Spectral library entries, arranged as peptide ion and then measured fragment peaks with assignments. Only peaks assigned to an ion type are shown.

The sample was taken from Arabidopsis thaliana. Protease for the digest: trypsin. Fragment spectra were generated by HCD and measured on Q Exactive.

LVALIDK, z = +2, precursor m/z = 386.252
72.081 280 Imm-V
84.081 99 Imm-K-NH3
86.097 999 Imm-L/I
129.102 72 y1-H2O
130.086 40 y1-NH3
147.113 109 y1
157.133 59 int. AL-CO
171.113 19 int. VA
185.129 105 int. AL
185.165 806 a2
213.159 179 b2
244.129 24 y2-H2O
262.139 219 y2
284.196 57 b3
298.212 19 int. ALI
375.223 110 y3
413.237 20 int. ALID
488.308 40 y4
559.344 244 y5
658.411 42 y6
Chance of being right: 0.98